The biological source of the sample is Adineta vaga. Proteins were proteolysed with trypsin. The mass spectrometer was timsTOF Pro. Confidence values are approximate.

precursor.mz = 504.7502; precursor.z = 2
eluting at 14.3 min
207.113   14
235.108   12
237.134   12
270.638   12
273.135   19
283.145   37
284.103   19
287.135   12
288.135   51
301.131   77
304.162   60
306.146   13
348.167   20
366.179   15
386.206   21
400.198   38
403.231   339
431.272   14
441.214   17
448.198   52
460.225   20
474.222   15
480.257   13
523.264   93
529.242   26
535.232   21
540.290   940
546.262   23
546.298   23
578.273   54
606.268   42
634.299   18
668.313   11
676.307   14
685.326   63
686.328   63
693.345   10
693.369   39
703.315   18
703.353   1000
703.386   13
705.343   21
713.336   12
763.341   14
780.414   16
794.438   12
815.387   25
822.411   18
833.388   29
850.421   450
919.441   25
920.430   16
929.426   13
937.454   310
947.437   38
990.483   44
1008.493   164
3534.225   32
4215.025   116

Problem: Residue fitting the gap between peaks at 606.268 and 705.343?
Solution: The interval measures 99.075 and matches valine (V), residue mass 99.068.

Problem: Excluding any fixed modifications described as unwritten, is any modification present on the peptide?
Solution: No.

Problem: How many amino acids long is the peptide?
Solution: Peptide length = 8 residues.

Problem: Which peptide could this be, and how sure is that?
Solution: ASFYHVER
Probability correct: 99%

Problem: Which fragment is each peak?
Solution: 207.113 internal SF-CO | 235.108 internal SF | 237.134 internal HV | 273.135 internal YH-CO | 287.135 y2-NH3 | 288.135 b3-H2O | 301.131 internal YH | 304.162 y2 | 306.146 b3 | 348.167 internal HVE-H2O | 366.179 internal HVE | 386.206 y3-NH3 | 400.198 internal YHV | 403.231 y3 | 448.198 internal FYH | 460.225 y7-H2O²⁺ | 523.264 y4-NH3 | 529.242 internal YHVE | 535.232 internal SFYH | 540.290 y4 | 578.273 a5 | 606.268 b5 | 686.328 y5-NH3 | 703.353 y5 | 705.343 b6 | 833.388 y6-NH3 | 850.421 y6 | 919.441 y7-H2O | 920.430 y7-NH3 | 937.454 y7 | 1008.493 parent

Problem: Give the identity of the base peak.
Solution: m/z 703.353 is y5: the last 5 residues (YHVER), charge 1+.